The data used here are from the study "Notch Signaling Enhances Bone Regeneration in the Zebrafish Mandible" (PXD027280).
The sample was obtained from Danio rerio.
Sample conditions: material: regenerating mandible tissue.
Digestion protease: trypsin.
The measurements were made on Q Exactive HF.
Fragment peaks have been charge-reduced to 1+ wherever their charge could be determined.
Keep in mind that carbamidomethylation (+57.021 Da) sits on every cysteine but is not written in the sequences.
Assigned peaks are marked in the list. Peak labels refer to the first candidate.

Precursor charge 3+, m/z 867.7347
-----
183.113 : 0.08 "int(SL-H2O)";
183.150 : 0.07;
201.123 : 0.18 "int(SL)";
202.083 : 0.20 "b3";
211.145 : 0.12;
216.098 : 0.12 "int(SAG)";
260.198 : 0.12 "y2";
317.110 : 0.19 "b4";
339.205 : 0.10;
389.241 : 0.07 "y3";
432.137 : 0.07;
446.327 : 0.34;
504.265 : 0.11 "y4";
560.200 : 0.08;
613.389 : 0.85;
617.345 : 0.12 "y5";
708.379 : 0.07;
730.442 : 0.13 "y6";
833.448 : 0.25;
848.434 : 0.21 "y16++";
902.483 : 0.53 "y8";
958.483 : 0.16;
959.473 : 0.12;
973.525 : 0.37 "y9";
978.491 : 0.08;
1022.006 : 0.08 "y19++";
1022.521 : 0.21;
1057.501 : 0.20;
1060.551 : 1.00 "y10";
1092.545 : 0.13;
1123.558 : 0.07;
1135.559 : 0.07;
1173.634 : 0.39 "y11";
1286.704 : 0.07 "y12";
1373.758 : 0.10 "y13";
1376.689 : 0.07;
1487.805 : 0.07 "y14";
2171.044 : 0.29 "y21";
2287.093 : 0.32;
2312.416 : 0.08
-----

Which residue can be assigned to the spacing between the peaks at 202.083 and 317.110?
Delta = 115.027; match: aspartate (D) (residue mass 115.027).

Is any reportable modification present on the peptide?
Modifications to report: none.

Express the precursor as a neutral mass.
Multiplying (m/z − 1.00728) by 3 gives a neutral mass of 2600.182 Da.

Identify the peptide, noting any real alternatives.
1. SGGDNGAMTDAHNSLLSAGDIIDELK - 0.99

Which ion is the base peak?
The signal at m/z 1060.551 is annotated y10: the last 10 residues (SAGDIIDELK), charge 1+.

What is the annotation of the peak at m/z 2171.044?
At m/z 2171.044: y21, corresponding to the last 21 residues (GAMTDAHNSLLSAGDIIDELK), charge 1+.

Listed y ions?
y2, y3, y4, y5, y6, y8, y9, y10, y11, y12, y13, y14, y16, y19 and y21.

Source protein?
Desmoplakin-B isoform X1 (dspb, A0AC58I232), residues 97 to 122.